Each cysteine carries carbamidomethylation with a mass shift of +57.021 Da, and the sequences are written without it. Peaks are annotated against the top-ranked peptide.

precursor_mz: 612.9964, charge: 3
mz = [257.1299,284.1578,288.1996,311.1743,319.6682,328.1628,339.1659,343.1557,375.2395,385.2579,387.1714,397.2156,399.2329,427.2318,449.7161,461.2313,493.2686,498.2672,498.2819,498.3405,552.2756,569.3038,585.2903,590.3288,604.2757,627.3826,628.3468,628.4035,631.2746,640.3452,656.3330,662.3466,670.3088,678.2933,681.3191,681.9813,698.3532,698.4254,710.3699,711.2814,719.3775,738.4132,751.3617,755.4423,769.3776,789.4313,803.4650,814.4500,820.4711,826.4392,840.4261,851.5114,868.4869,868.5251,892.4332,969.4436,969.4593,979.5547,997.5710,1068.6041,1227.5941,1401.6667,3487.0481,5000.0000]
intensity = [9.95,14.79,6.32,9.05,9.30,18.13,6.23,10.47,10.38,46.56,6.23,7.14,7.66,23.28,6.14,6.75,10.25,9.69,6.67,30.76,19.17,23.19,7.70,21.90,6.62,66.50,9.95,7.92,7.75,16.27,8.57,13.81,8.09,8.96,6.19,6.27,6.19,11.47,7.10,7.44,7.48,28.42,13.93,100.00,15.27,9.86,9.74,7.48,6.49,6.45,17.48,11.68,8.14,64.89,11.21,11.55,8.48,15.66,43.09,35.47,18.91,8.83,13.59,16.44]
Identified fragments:
  288.1996 y2 +LR
  385.2579 y3 +P
  498.3405 y4 +L
  627.3826 y5 +E
  755.4423 y6 +Q
  868.5251 y7 +L
  997.5710 y8 +E
  1068.6041 y9 +A
  328.1628 b4
  427.2318 b5 +V
  498.2672 b6 +A
  569.3038 b7 +A
  640.3452 b8 +A
  769.3776 b9 +E
  840.4261 b10 +A
  969.4593 b11 +E
  738.4132 y6-NH3
  851.5114 y7-NH3
  979.5547 y8-H2O
  590.3288 y10-H2O^2
  552.2756 b7-NH3
  751.3617 b9-H2O
  399.2329 a5
Match: AANAVAAAEAELQELPLR
How sure: confident, 99%
Precursor error: -3.7 ppm
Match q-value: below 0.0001
Observed mass: 1835.967 Da
Residues the ladder does not order: A1-A4, L17-R18

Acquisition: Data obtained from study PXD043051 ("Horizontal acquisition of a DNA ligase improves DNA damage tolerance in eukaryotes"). Organism of origin: Adineta vaga. Conditions of this sample: material: whole animal soluble protein extract. Digestion enzyme: trypsin. The spectra were recorded on timsTOF Pro.